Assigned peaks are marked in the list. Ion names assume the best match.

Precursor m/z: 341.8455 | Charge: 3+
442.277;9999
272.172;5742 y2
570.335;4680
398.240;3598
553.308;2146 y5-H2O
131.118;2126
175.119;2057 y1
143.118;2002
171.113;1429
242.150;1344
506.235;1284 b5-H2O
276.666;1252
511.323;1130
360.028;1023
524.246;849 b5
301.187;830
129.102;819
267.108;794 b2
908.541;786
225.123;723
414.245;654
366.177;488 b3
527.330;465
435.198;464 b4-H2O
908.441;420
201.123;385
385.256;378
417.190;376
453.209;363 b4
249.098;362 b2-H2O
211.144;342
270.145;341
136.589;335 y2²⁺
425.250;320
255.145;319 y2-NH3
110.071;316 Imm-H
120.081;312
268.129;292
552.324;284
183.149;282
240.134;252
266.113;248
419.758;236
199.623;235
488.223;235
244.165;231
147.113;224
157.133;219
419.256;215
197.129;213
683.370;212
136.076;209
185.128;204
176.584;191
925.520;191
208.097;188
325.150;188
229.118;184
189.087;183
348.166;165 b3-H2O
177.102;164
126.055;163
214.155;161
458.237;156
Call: EHVSALDPR, firm
Chemical formula: C43H70N14O15
Calculated monoisotopic mass: 1022.5145 Da
Observed mass: 1022.515 Da
Order taken from the database: E1-H2, L6-D7

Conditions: Species of origin: Nicotiana benthamiana. Peptides were generated by digestion with trypsin. These are deconvoluted peaks, so an ion of higher charge, the precursor included, can appear at its 1+ m/z.